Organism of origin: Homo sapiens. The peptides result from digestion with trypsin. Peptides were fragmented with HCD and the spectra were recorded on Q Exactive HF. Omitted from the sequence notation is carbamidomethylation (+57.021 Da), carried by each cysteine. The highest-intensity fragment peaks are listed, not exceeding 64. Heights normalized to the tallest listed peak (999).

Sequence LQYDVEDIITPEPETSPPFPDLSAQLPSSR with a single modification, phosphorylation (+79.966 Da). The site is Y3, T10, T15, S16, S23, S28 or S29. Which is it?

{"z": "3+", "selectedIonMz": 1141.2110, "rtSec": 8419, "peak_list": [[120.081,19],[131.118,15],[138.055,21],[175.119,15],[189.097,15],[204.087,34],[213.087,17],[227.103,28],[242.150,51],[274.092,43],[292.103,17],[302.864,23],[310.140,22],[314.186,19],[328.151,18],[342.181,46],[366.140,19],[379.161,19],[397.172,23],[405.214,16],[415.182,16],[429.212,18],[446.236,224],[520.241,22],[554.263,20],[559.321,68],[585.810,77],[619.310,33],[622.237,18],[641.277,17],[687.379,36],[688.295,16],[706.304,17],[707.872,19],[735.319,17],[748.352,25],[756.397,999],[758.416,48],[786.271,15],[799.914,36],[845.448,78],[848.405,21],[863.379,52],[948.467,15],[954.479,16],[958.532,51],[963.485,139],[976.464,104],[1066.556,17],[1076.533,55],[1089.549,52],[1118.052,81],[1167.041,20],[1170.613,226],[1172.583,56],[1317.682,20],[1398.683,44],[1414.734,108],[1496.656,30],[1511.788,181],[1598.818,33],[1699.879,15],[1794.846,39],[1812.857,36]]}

Agreement with y18(2+) at 963.485, y20(2+) at 1076.533 and b12 at 1496.656 is found for T10 but not for T15. What is seen for y15(2+) at 799.914, y18(2+) at 963.485 and y20(2+) at 1076.533 fits T10 and does not fit S16. The fragment evidence, b7 at 863.379, b8 at 976.464 and b9 at 1089.549, agrees with T10 but not with Y3. The modification is on T10: LQYDVEDIIT[+79.9663]PEPETSPPFPDLSAQLPSSR.

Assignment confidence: 0.99
Identified fragments: 120.08 [Imm-F] | 175.12 [y1] | 213.09 [PD internal] | 227.10 [PE internal] | 242.15 [b2] | 310.14 [PET-18 internal] | 328.15 [PET internal] | 342.18 [PPF internal] | 405.21 [b3] | 415.18 [PETS internal] | 429.21 [y4-17] | 446.24 [y4] | 520.24 [b4] | 554.26 [PPFPD internal] | 559.32 [y5] | 585.81 [y11(2+)] | 619.31 [b5] | 641.28 [PEPETS internal] | 687.38 [y6] | 707.87 [y13(2+)] | 748.35 [b6] | 756.40 [y14(2+)] | 758.42 [y7] | 799.91 [y15(2+)] | 845.45 [y8] | 863.38 [b7] | 948.47 [a8] | 954.48 [y18-18(2+)] | 958.53 [y9] | 963.49 [y18(2+)] | 976.46 [b8] | 1076.53 [y20(2+)] | 1089.55 [b9] | 1118.05 [y21-98(2+)] | 1167.04 [y21(2+)] | 1170.61 [y11] | 1172.58 [b10-98] | 1317.68 [y12] | 1398.68 [b12-98] | 1414.73 [y13] | 1496.66 [b12] | 1511.79 [y14] | 1598.82 [y15] | 1699.88 [y16] | 1812.86 [b16-98]